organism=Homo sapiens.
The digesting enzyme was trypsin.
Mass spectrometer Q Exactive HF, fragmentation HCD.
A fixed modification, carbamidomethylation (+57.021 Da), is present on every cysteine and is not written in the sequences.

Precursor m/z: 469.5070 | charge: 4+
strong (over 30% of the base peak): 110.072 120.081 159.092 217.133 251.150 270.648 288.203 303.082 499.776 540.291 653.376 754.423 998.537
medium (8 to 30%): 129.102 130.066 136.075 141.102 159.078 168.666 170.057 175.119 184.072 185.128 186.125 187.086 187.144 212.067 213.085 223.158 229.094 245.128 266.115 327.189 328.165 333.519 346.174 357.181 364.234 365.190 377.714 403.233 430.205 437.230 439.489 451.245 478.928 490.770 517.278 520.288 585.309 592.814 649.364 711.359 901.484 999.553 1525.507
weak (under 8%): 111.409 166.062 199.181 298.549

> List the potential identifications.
{"NNVLHLWPFTIHDLR": "99%"}

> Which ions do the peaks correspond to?
y1 at 175.119, y2 at 288.203, y3 at 403.233, y4 at 540.291, y4^2 at 270.648, y5 at 653.376, y5^2 at 327.189, y6 at 754.423, y6^2 at 377.714, y7 at 901.484, y7^2 at 451.245, y8 at 998.537, y8^2 at 499.776, y8^3 at 333.519, y9^2 at 592.814, y10^2 at 649.364, y11^3 at 478.928, b2 at 229.094, b3 at 328.165, y8-H2O^2 at 490.770, b2-NH3 at 212.067, PF-CO internal at 217.133, LH-CO internal at 223.158, PF internal at 245.128, LH internal at 251.150, PFT internal at 346.174, LHL internal at 364.234, HLW internal at 437.230, H immonium at 110.072, F immonium at 120.081, W immonium at 159.092

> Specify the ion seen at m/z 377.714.
m/z 377.714 corresponds to y6^2, i.e. the last 6 residues (TIHDLR), charge 2+.

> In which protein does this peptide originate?
[F-actin]-monooxygenase MICAL2 (MICAL2, O94851), residues 124 to 138 (other genes whose proteins hold it: 1).